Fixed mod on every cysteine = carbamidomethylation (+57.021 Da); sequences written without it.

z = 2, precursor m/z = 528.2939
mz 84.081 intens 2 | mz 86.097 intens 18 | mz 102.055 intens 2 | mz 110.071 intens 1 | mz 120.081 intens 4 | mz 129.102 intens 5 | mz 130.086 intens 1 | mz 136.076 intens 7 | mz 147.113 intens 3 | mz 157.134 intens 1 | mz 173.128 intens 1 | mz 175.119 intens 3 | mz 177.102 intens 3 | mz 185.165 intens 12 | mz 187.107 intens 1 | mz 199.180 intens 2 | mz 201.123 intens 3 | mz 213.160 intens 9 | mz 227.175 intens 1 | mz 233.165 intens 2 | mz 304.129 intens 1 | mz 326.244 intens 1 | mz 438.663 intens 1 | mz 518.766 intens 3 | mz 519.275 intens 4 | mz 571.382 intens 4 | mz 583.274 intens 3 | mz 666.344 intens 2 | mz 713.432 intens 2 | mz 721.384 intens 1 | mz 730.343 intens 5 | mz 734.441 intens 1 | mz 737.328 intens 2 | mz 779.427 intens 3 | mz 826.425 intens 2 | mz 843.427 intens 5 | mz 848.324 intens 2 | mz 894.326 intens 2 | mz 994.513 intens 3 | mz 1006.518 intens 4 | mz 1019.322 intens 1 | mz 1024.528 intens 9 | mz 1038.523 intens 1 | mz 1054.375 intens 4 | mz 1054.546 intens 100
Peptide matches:
1. VLLFSTM(ox)TK: 0.99
PTMs: oxidation on M7
Elemental formula: C48H82N10O14S
Error: -0.0 ppm
Matched intensity: 31%
Backbone bonds with an ion: 4 of 8
Observed mass: 1054.573 Da
Stretches of unproven order: V1-L2, S5-T8
Peak assignments:
84.081	immonium K-NH3
86.097	immonium L/I
120.081	immonium F
129.102	y1-H2O
130.086	y1-NH3
147.113	y1
185.165	a2
213.160	b2
326.244	b3
519.275	y5-CH4SO
583.274	y5
666.344	y6-CH4SO
730.343	y6
779.427	y7-CH4SO
843.427	y7

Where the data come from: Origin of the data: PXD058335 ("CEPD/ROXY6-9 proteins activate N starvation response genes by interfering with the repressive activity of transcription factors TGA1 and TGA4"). The material is from Arabidopsis thaliana. Roots labeled with 150 µM biotin for 1 h; streptavidin bead enrichment of biotinylated proteins, SDS-PAGE in-gel trypsin digest, C18 StageTip cleanup; nanoLC-MS/MS on Q Exactive HF, DDA top10 HCD. Experimental condition: strain: Col-0; material: root; treatment: biotin 150 µM, 1 h; extract: streptavidin pull-down of biotinylated proteins. Protein digestion was performed with trypsin. Which instrument? Q Exactive HF. Where isotope peaks gave a fragment's charge, it was converted to its singly charged m/z.